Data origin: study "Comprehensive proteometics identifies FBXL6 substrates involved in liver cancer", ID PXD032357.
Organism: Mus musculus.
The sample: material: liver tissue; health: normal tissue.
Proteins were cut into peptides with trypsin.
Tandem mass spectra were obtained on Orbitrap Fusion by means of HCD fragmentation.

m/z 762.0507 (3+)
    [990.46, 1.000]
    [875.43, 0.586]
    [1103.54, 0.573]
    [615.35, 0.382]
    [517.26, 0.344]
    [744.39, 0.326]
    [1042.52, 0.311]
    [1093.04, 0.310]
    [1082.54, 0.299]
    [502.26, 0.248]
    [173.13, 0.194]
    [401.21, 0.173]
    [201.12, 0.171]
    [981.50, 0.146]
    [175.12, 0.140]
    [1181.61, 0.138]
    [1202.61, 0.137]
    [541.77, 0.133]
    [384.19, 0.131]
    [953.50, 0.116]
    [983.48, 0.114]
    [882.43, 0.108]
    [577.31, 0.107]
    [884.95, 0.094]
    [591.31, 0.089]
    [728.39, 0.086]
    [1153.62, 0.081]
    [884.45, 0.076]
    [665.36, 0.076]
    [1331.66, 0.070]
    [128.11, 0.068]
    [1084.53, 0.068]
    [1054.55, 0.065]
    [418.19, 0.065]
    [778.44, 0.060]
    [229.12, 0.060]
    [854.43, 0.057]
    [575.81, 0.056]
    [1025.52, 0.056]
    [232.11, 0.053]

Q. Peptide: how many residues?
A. The peptide is 18 residues long.

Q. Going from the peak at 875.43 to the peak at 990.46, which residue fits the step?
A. The distance between the peaks is 115.03, which fits the residue mass of aspartate (D), 115.03.

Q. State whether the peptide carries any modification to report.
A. Yes, namely carbamidomethylation on C3 and a diglycine remnant of ubiquitin on K7.

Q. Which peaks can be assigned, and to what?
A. 173.13 is a2 | 175.12 is y1 | 201.12 is b2 | 229.12 is int EV | 384.19 is y3-NH3 | 401.21 is y3 | 418.19 is int TC(+57.02)R | 502.26 is y4 | 517.26 is b4 | 541.77 is b8(2+) | 591.31 is b9(2+) | 615.35 is y5 | 665.36 is int PPK(+114.04)EV | 744.39 is y6 | 875.43 is y7 | 884.45 is y14(2+) | 884.95 is y14(2+) isotope | 953.50 is b7 | 990.46 is y8 | 1042.52 is y16(2+) | 1054.55 is a8 | 1082.54 is b8 | 1084.53 is y17-NH3(2+) | 1093.04 is y17(2+) | 1103.54 is y9 | 1153.62 is a9 | 1181.61 is b9 | 1202.61 is y10 | 1331.66 is y11

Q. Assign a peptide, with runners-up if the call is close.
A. VTC(+57.02)RPPK(+114.04)EVIDMELTPER (prob. 0.99)

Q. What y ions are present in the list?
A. y1, y3, y4, y5, y6, y7, y8, y9, y10, y11, y14, y16 and y17.

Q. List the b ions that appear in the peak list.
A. b2, b4, b7, b8 and b9.